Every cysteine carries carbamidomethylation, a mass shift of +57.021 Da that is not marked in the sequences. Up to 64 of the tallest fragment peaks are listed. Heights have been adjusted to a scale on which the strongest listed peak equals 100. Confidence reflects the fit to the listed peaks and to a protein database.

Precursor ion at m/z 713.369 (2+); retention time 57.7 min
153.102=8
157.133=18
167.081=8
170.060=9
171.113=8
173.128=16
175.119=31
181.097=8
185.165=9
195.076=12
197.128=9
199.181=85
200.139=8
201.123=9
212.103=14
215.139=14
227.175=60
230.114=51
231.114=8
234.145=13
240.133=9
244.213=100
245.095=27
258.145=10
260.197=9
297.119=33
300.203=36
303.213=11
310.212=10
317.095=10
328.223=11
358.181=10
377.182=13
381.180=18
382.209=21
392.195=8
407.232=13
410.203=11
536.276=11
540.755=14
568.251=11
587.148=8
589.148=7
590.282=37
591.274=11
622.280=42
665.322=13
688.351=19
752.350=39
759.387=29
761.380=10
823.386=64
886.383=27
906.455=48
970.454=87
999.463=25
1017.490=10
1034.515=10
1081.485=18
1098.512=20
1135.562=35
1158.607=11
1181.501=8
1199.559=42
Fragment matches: [(260.197, "y2"), (407.232, "y3"), (536.276, "y4"), (665.322, "y5"), (752.350, "y6"), (823.386, "y7"), (970.454, "y8"), (1098.512, "y9"), (1199.559, "y10"), (227.175, "b2"), (328.223, "b3"), (688.351, "y6-CH4SO"), (759.387, "y7-CH4SO"), (906.455, "y8-CH4SO"), (1034.515, "y9-CH4SO"), (1081.485, "y9-NH3"), (540.755, "y9-H2O^2+"), (1135.562, "y10-CH4SO"), (591.274, "y10-H2O^2+"), (310.212, "b3-H2O"), (199.181, "a2"), (377.182, "TQF internal")]
Candidate peptides:
- ILTQFASEEM[Oxidation]LK, probability 99%
Mods: oxidation on M10 | Calculated mass: 1424.7221 Da | Matched intensity: 47% | Bond coverage: 9 of 11 | Protein match: FYVE-type domain-containing protein (EHI_092220, C4LUY7) | Protein's organism: Entamoeba histolytica | Measured neutral mass: 1424.723 Da | Stretches of unproven order: L11-K12

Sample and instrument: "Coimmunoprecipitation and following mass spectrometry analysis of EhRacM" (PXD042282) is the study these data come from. The sample analysed here came from Entamoeba histolytica HM-1:IMSS. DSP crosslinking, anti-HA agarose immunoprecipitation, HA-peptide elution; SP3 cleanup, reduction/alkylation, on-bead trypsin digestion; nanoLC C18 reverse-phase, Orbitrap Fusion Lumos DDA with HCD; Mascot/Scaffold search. Experimental condition: strain: HM-1:IMSS; material: trophozoites; genotype: empty vector (pEhEx-HA mock); treatment: DSP crosslinking; medium: BIS medium; extract: anti-HA co-immunoprecipitation eluate. Proteins were digested with trypsin. Mass spectrometer: Orbitrap Fusion Lumos.